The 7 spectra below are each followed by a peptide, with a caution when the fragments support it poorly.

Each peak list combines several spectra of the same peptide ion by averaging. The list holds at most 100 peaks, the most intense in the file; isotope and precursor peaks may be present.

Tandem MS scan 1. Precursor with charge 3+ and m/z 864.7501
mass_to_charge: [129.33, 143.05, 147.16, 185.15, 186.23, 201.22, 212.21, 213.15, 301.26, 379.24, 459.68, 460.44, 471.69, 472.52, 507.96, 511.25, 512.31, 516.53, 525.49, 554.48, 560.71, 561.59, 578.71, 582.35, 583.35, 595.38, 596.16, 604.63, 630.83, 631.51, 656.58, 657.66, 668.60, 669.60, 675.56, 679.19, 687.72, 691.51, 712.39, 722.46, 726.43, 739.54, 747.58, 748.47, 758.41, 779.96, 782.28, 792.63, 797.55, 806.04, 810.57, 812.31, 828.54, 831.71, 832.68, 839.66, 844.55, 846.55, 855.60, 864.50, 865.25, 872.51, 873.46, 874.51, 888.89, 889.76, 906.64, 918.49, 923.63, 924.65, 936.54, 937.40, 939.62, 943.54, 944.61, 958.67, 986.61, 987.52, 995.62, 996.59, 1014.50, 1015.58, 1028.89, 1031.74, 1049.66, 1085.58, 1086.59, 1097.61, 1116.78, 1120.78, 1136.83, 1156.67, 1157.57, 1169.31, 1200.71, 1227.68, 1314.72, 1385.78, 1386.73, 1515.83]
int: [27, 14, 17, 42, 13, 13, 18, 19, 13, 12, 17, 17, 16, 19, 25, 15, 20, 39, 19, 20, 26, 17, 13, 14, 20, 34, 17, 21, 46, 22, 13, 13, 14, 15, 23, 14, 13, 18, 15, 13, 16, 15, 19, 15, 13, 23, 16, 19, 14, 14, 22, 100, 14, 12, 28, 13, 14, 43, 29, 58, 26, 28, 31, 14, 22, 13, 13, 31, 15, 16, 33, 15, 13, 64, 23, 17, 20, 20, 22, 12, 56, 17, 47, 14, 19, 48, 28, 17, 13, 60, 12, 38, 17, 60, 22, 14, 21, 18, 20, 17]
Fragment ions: 812.31 y25^3+, 943.54 y8, 1120.78 y23^2+, 1169.31 y24^2+, 1014.50 y9, 1085.58 y10, 1028.89 y21^2+, 630.83 b14-H2O^2+, 1156.67 y11, 595.38 b13-H2O^2+, 936.54 y19^2+, 1086.59 y10 isotope, 872.51 y7, 507.96 y9^2+, 944.61 y8 isotope, 1314.72 y13, 604.63 b13^2+, 583.35 y5, 472.52 y8^2+, 1385.78 y14, 147.16 y1, 1157.57 y11 isotope, 1015.58 y9 isotope, 712.39 y6, 1227.68 y12
Ranking:
- ASPPPSPSQTGSIASAAAAAC[+57.0215]EHVAEK, 99%
Formula: C108H174N32O40S | Bond coverage: 16 of 26

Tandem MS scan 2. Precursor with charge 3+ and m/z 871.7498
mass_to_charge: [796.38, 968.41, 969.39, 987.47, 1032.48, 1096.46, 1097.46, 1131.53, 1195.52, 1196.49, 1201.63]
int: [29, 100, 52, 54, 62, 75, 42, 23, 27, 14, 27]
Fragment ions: 968.41 y8, 1096.46 y9, 969.39 y8 isotope, 1097.46 y9 isotope, 796.38 y6, 1195.52 y10, 1196.49 y10 isotope
Ranking:
- AGDSTLEELTTATQVQGDYM[+15.9949]PITR, 60%
- another sequence or form, 40%

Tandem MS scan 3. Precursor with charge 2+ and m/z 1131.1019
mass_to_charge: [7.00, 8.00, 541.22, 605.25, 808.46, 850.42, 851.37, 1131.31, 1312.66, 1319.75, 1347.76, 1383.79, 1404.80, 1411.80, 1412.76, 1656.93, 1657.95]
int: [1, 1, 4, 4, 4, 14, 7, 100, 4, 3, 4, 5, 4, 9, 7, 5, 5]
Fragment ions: 850.42 y8, 1411.80 b13, 1412.76 b13 isotope, 851.37 y8 isotope, 1383.79 a13, 1656.93 y15, 1657.95 y15 isotope, 1312.66 b12, 605.25 b6
Ranking:
- AALSFDPRPPLFVPLDSGAYK, 60%
- another sequence or form, 40%

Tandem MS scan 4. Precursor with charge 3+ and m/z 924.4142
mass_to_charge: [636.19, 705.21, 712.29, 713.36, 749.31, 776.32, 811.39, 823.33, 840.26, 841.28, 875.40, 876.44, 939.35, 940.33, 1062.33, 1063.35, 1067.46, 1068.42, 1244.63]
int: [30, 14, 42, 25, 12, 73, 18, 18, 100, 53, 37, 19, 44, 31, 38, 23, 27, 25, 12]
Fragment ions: 840.26 y7, 841.28 y7 isotope, 939.35 y8, 712.29 y12^2+, 1062.33 b10, 940.33 y8 isotope, 636.19 y5, 1067.46 y9, 1063.35 b10 isotope, 823.33 y7-NH3, 705.21 b7
Ranking:
- ASGVDQM[+15.9949]NNEVTSLLEQVGM[+15.9949]AEM[+15.9949]NR, 90%
Formula: C109H183N33O45S3 | Bond coverage: 7 of 24

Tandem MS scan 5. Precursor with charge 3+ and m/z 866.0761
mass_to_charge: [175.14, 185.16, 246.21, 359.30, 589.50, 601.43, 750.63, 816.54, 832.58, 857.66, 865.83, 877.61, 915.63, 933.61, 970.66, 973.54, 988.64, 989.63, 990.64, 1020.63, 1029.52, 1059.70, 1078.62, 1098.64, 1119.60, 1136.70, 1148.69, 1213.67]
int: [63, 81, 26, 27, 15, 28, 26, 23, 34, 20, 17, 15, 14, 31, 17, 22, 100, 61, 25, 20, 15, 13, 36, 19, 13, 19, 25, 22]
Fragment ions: 988.64 y8, 185.16 b2, 175.14 y1, 989.63 y8 isotope, 832.58 y6, 933.61 b17^2+, 601.43 b6-NH3, 1213.67 b11, 1098.64 b10, 970.66 y8-H2O
Ranking:
- ALVYNGDHDLDM[+15.9949]TFVGTQEWIR, 90%
Formula: C115H170N30O37S | Bond coverage: 7 of 21

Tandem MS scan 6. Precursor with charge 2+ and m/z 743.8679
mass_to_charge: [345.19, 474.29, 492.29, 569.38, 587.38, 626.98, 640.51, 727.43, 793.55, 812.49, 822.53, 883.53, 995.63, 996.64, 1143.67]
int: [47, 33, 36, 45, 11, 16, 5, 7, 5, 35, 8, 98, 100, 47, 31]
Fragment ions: 995.63 y8, 996.64 y8 isotope, 345.19 b3, 569.38 y4, 492.29 b4, 474.29 b4-H2O, 626.98 y10-H2O^2+, 587.38 b5-H2O, 793.55 y6-H2O
Ranking:
- ESQFIALEEQHR, 90%
Formula: C64H99N19O22 | Bond coverage: 3 of 11

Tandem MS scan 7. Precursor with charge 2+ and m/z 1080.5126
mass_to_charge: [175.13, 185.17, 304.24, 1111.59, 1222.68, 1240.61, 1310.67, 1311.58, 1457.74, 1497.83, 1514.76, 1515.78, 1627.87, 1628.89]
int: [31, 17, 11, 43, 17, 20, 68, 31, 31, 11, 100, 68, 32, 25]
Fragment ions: 1514.76 y13, 1515.78 y13 isotope, 1310.67 y11, 1111.59 y9, 1627.87 y14, 1457.74 y12, 175.13 y1, 1311.58 y11 isotope, 1628.89 y14 isotope, 185.17 b2, 1222.68 y10-NH3, 1497.83 y13-NH3, 304.24 y2
Ranking:
- ALYNALGFAQVNFSNDMER, 90%
Formula: C95H142N26O30S | Bond coverage: 8 of 18

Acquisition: This one is from Zea mays. Peptide fragmentation: HCD. The fragment scans are low resolution (about ±0.5 m/z).